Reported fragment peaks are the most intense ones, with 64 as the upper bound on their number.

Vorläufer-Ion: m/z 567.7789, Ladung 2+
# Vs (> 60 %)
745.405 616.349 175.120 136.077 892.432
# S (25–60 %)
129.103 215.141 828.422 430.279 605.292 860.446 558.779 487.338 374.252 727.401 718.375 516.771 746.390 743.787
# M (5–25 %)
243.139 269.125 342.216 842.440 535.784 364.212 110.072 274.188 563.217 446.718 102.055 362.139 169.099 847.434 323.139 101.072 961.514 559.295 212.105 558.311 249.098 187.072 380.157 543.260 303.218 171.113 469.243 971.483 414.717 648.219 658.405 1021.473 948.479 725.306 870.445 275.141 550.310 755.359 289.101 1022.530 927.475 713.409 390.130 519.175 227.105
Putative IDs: {"LEM[Oxidation]EGEGVVR": "99%"}
Modifications: oxidation on M3
Elemental formula: C46H79N13O18S
Theoretical neutral mass: 1133.5387 Da
Precursor mass error: +4.0 ppm
Bond coverage: 7 of 9
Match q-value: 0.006
Source protein: DNA-directed RNA polymerase subunit alpha (rpoA, A0A8S0W1Z5)
Species: Acididesulfobacillus acetoxydans
Residues the ladder does not order: G5-E6, G7-V8
Identified fragments:
- 175.120: y1 +R
- 274.188: y2 +V
- 430.279: y4 +GV
- 616.349: y6 +GE
- 745.405: y7 +E
- 892.432: y8 +M[Oxidation]
- 446.718: y8²⁺
- 1021.473: y9 +E
- 243.139: b2 +LE
- 414.717: y8-CH4SO²⁺
- 215.141: a2
- 535.784: prec-CH4SO²⁺
- 558.779: prec-H2O²⁺
- 102.055: imm. E

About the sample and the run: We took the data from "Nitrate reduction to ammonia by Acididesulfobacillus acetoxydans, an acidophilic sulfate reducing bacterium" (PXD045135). Species of origin: Acididesulfobacillus acetoxydans. The sample: strain: DSM 29876; material: cells; medium: anoxic basal medium with glycerol and yeast extract; time: mid-exponential phase; treatment: sulfate as electron acceptor (20 mM sulfate). Enzymatic digestion was performed using trypsin. The spectra come from Orbitrap Exploris 480, and fragmentation was by HCD.